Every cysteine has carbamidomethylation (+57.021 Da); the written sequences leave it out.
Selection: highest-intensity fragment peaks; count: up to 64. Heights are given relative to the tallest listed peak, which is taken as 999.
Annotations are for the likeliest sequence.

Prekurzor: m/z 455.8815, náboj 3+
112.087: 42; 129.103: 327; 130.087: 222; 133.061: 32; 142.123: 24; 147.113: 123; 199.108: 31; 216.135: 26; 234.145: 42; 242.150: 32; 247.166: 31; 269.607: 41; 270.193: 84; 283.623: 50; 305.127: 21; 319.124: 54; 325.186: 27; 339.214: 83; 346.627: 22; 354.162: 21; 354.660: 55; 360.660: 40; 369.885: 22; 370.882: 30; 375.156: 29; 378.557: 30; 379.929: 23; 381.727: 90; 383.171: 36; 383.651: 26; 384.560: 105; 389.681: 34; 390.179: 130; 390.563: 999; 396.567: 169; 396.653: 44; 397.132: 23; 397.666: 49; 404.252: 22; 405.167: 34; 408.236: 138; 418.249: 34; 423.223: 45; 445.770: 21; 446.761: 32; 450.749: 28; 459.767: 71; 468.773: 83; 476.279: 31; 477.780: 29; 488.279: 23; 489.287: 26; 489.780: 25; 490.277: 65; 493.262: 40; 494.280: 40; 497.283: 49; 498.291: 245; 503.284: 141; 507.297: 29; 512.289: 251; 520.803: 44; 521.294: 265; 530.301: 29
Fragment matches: imm. R-NH3 = 112.09; y1-H2O = 129.10; y1-NH3 = 130.09; y1 = 147.11; y2-H2O = 216.14; y2 = 234.15; b2 = 270.19; y6++ = 325.19; b3-H3PO4 = 339.21; y7++ = 381.73; precursor-H3PO4+++ = 423.22; y5 = 493.26
Peptide call: RLS(ph)S(ph)LRASTSK (probable)
Modified residues: phosphorylation on S3 and phosphorylation on S4; Elemental formula: C49H94N18O23P2; Calculated mass: 1364.6214 Da; Mass error: +0.9 ppm; Intensity explained: 23%; Protein match: Small ribosomal subunit protein eS6 (RPS6, P62753); Position in protein: 233-243; Order not fixed by the main ion series: R1-L2, A7-T9

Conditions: Taxon: Homo sapiens. Experimental condition: strain: U2OS; material: cells; genotype: stable HA-RelA expression; treatment: etoposide; dose: 50 µM; time: 120 min; medium: DMEM with 10% FBS; extract: anti-HA RelA immunoprecipitation, TiO2 phosphopeptide enrichment. The digest was prepared with trypsin. Instrument: Q Exactive HF; fragmentation: HCD.